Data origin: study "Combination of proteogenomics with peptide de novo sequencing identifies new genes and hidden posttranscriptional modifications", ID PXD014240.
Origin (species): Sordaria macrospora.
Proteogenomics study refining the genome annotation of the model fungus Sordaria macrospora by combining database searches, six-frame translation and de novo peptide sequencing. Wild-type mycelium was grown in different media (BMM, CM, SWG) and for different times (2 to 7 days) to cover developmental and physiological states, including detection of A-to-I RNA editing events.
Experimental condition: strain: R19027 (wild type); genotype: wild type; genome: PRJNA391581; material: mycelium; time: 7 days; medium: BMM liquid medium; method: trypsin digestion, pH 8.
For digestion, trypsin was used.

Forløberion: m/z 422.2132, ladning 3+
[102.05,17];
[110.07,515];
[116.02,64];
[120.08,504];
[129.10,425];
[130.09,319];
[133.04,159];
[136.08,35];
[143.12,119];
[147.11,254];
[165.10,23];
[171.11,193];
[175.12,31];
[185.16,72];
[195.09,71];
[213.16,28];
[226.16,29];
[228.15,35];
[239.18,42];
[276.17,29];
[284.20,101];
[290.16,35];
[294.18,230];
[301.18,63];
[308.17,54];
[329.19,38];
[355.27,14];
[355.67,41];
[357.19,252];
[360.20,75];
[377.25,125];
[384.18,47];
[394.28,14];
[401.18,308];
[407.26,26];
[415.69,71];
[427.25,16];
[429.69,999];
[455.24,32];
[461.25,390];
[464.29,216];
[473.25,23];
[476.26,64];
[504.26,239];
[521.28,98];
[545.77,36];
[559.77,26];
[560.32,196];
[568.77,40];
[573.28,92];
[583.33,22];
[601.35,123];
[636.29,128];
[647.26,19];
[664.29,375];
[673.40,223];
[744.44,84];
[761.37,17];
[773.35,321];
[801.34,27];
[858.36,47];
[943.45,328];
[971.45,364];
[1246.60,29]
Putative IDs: {"RAEFC(cam)HGLFK": 0.99}
Modified residues: carbamidomethylation on C5 | Molecular formula: C57H85N17O14S | Mass error: -0.4 ppm | Matched intensity: 73% | Bonds covered: 8 of 9 | From protein: cystathionine gamma-synthase (SMACR_08318, A0A8S8ZR56) | Protein positions: 80-89 | Protein's organism: Sordaria macrospora | Neutral mass: 1263.618 Da
Fragment assignments:
102.05	immonium E
110.07	immonium H
120.08	immonium F
129.10	y1-H2O+
130.09	y1-NH3+
133.04	immonium C(cam)
147.11	y1+
195.09	internal-HG
228.15	b2+
276.17	y2-H2O+
294.18	y2+
301.18	y5++
308.17	internal-HGL
329.19	a3+
357.19	b3+
401.18	b6++
407.26	y3+
429.69	b7++
455.24	internal-HGLF
464.29	y4+
476.26	a4+
504.26	b4+
559.77	b9++
601.35	y5+
636.29	a5+
647.26	b5-NH3+
664.29	b5+
761.37	y6+
773.35	a6+
801.34	b6+
858.36	b7+
943.45	a8+
971.45	b8+
Probably co-isolated: VALVTGAGR/2 at m/z 422.26, with b2+ 171.11, y1+ 175.12, b3+ 284.20, y4+ 360.20, y5+ 461.25, y6+ 560.32, y7+ 673.40, y8+ 744.44